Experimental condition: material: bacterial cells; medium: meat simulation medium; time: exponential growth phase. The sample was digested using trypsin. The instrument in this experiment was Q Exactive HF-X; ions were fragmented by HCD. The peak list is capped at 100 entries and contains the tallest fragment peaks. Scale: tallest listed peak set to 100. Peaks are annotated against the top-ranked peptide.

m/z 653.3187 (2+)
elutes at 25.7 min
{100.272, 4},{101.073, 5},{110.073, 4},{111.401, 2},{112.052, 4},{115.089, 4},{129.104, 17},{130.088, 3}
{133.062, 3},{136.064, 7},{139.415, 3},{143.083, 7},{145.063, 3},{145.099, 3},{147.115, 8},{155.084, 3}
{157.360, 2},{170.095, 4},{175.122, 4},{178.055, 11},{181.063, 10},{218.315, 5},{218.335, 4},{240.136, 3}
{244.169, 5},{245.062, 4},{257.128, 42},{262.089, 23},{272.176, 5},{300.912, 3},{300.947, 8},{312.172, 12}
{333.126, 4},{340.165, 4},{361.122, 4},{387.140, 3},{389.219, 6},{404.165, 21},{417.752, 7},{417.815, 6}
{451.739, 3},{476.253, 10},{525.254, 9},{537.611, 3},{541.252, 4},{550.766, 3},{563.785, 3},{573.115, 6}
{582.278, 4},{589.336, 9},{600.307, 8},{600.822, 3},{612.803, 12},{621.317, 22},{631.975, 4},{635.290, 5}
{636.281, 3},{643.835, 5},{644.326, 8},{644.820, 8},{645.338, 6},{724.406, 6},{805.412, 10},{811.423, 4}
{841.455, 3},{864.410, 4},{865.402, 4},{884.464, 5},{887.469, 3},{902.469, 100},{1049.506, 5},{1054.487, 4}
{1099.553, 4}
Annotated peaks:
147.12 y1+ +K
389.22 y4+ +GGQ
476.25 y5+ +S
589.34 y6+ +L
805.41 y8+ +SE
902.47 y9+ +P
451.74 y9++
1049.51 y10+ +M(+15.99)
525.25 y10++
582.28 y11++ +N
143.08 b2+ +AA
257.13 b3+ +N
404.17 b4+ +M(+15.99)
129.10 y1-H2O+
130.09 y1-NH3+
884.46 y9-H2O+
1099.55 y11-CH4SO+
340.17 b4-CH4SO+
387.14 b4-NH3+
115.09 a2+
621.32 prec-CH4SO++
145.06 int SG
262.09 int NM(+15.99)
333.13 int ANM(+15.99)
101.07 Q immonium
Matches: {"AANM(+15.99)PSELSGGQK": 0.99}
PTMs: oxidation on M4 | Elemental formula: C52H88N16O21S | Calculated monoisotopic mass: 1304.6031 Da | Mass error: +15.1 ppm | Explained intensity: 58% | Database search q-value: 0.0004 | Precursor neutral mass: 1304.623 Da